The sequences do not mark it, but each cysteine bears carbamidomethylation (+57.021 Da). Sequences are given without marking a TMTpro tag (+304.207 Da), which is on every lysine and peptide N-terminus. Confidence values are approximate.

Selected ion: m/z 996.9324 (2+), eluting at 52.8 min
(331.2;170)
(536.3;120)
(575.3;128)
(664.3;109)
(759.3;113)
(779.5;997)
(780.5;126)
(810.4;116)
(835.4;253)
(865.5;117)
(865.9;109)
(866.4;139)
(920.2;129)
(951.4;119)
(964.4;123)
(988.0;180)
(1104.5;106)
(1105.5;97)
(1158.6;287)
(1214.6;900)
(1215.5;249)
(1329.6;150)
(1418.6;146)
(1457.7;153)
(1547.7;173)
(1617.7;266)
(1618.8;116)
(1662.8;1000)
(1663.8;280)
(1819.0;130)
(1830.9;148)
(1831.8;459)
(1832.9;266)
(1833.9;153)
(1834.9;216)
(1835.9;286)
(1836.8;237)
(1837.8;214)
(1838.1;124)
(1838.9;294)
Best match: ACGADSYEMEEDGVR (prob. 99%)
Theoretical neutral mass: 1991.8525 Da
Precursor error: -1.2 ppm
Cleavages seen: 11 of 14
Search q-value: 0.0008
Protein match: Epidermal growth factor receptor (EGFR, P55245)
Protein's organism: Macaca mulatta
Observed mass: 1991.850 Da
Peak assignments: 331.2 = y3, 536.3 = b2, 575.3 = y5 or b3-H2O, 664.3 = b4, 779.5 = b5, 780.5 = b5 iso1, 835.4 = y7, 866.4 = b6, 964.4 = y8, 988.0 = precursor-H2O++, 1158.6 = b8, 1214.6 = y10, 1215.5 = y10 iso1, 1329.6 = y11, 1418.6 = b10, 1457.7 = y13, 1547.7 = b11, 1617.7 = y14, 1618.8 = y14 iso1, 1662.8 = b12, 1663.8 = b12 iso1, 1819.0 = b14

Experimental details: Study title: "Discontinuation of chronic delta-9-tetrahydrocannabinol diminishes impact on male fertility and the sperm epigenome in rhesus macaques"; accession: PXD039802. This one is from Macaca mulatta. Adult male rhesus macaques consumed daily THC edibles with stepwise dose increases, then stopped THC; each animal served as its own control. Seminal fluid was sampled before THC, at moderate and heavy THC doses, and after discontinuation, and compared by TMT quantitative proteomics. Conditions of this sample: run type: fraction series; material: seminal fluid; mixed conditions: pre-THC, moderate THC, heavy THC and post-discontinuation samples plus pooled reference. Digested with trypsin. The spectra were recorded on Orbitrap Fusion. Expect fragment mass errors of up to 0.5 m/z.